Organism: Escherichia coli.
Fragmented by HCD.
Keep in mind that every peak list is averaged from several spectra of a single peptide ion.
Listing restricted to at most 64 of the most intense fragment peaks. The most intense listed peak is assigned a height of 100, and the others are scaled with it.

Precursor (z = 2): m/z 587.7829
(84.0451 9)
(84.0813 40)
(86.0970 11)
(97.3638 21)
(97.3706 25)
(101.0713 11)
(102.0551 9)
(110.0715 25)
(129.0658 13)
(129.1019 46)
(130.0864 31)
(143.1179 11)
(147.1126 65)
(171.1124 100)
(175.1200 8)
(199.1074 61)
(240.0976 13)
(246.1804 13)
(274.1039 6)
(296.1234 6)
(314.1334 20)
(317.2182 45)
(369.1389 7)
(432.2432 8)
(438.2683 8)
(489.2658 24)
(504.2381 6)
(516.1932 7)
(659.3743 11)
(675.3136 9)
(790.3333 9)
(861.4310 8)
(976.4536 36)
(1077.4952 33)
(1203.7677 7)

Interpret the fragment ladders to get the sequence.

The precursor's neutral mass is 1173.551 Da, given m/z 587.7829 and charge 2+.

From a start of water plus a proton (19.018), the y ions read from the C-terminal end:
y1 147.1126: +128.0948 = K
y2 246.1804: +99.0678 = V
y3 317.2182: +71.0378 = A
y4 432.2432: +115.0250 = maybe D
y5 489.2658: +57.0226 = G
y7 659.3743: +170.1085 = a gap (could be A + V, or G + L/I, in either order)
y9 861.4310: +202.0567 = a gap (could be D + S, in either order)
y10 976.4536: +115.0226 = D
y11 1077.4952: +101.0416 = T
From the final y ion to the full peptide (MH+): 97.06 = P

Take a proton (1.007) as the start and read the b series from the N-terminus:
b2 199.1074: +198.1001 = a gap (could be P + T, in either order)
b3 314.1334: +115.0260 = D
b5 516.1932: +202.0598 = a gap (could be A + M, or C + V, or D + S, in either order)

That gives PTD{202.0598}{170.1085}G{115.0250}AVK; these steps do not settle the rest.

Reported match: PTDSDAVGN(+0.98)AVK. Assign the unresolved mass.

- SD: calculated 202.059, observed 202.0598
- AV: calculated 170.106, observed 170.1085
- N(+0.98): calculated 115.027, observed 115.0250
Calculated mass 1173.551 Da; observed 1173.551 Da.

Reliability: 99%
What each peak is:
84.0813,immonium K-NH3
129.1019,y(1)-H2O
130.0864,y(1)-NH3
147.1126,y(1)
171.1124,a(2)
199.1074,b(2)
246.1804,y(2)
274.1039,SDA internal
296.1234,b(3)-H2O
314.1334,b(3)
317.2182,y(3)
432.2432,y(4)
489.2658,y(5)
516.1932,b(5)
659.3743,y(7)
861.4310,y(9)
976.4536,y(10)
1077.4952,y(11)